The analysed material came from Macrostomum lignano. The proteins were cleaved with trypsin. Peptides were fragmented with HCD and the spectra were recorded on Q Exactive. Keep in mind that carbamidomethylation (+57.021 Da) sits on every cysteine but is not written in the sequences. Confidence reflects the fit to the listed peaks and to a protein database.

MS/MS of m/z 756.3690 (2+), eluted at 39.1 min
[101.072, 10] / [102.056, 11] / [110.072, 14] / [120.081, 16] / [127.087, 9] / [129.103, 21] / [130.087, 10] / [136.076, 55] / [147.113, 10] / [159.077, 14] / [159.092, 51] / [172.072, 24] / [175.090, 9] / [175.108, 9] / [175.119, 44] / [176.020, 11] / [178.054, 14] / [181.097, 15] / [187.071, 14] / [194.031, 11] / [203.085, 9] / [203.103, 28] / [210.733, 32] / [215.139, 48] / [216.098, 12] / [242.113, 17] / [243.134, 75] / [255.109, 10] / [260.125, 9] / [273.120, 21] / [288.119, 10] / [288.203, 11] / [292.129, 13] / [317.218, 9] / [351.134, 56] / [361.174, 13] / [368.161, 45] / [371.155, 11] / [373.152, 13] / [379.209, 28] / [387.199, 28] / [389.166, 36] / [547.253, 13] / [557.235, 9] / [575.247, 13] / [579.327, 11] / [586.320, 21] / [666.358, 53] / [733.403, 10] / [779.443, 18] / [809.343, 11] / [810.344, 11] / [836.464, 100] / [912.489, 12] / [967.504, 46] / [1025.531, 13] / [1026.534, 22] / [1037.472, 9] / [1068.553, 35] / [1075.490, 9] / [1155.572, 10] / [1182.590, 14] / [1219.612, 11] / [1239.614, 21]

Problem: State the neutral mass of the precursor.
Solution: By the relation M = (m/z − 1.00728) × 2, M is 1510.723 Da.

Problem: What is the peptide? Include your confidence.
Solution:
* GNTGNTMGISTVGFR (0.99)

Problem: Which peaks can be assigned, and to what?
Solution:
mz,ion
120.081,imm F
172.072,b2
175.119,y1
255.109,b3-H2O
273.120,b3
379.209,y3
579.327,y5
666.358,y6
779.443,y7
836.464,y8
967.504,y9
1068.553,y10
1182.590,y11
1239.614,y12

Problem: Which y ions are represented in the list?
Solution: y1, y3, y5, y6, y7, y8, y9, y10, y11 and y12.

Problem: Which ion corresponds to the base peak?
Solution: m/z 836.464 represents y8, namely the last 8 residues (GISTVGFR), charge 1+.

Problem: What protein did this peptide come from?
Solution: Tektin (A0A1I8IVP9), residues 18 to 32; number of other genes with the same peptide: 3.

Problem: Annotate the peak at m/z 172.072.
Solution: The identity of the m/z 172.072 peak is b2: the first 2 residues (GN), charge 1+.